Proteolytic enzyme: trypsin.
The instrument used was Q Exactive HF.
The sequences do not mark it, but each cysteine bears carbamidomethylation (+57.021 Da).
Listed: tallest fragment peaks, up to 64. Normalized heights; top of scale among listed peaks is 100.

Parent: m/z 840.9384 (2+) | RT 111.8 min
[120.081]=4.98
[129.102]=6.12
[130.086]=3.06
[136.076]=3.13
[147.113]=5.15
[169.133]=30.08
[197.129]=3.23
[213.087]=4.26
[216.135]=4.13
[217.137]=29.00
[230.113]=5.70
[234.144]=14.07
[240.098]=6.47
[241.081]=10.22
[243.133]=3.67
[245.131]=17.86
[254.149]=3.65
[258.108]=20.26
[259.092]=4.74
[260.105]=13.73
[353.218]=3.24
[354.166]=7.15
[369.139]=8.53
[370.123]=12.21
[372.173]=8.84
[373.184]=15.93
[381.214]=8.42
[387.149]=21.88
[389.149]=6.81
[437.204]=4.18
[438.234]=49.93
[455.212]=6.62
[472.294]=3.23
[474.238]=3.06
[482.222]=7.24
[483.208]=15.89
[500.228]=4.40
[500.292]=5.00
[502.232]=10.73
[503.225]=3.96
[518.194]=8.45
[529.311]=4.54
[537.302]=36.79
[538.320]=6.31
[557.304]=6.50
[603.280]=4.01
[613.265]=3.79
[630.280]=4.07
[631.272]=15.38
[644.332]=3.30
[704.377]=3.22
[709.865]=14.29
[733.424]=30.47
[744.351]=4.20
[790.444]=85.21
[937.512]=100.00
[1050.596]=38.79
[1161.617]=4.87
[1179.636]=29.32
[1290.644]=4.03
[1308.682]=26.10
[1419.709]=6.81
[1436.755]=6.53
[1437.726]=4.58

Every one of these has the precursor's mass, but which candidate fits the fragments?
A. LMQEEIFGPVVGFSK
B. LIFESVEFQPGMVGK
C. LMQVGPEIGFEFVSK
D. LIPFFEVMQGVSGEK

Answer: A
Matching the b and y ions to the spectrum gives 17 for A, 1 for B, 6 for C and 1 for D.

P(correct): 99%
Fragment matches: 147.113 [y_1], 234.144 [y_2], 381.214 [y_3], 438.234 [y_4], 537.302 [y_5], 733.424 [y_7], 790.444 [y_8], 937.512 [y_9], 1050.596 [y_10], 1179.636 [y_11], 1308.682 [y_12], 1436.755 [y_13], 245.131 [b_2], 373.184 [b_3], 502.232 [b_4], 631.272 [b_5], 744.351 [b_6], 129.102 [y_1-H2O], 130.086 [y_1-NH3], 216.135 [y_2-H2O], 1161.617 [y_11-H2O], 1419.709 [y_13-NH3], 709.865 [y_13-H2O(2+)], 613.265 [b_5-H2O], 217.137 [a_2], 474.238 [a_4], 603.280 [a_5], 169.133 [int. PV-CO], 197.129 [int. PV], 230.113 [int. QE-CO], 240.098 [int. QE-H2O], 241.081 [int. EE-H2O], 243.133 [int. EI], 254.149 [int. GPV], 258.108 [int. QE], 259.092 [int. EE], 260.105 [int. MQ], 353.218 [int. GPVV], 354.166 [int. EEI-H2O], 369.139 [int. QEE-H2O], 372.173 [int. EEI], 387.149 [int. QEE], 389.149 [int. MQE], 518.194 [int. MQEE], 120.081 [immonium F]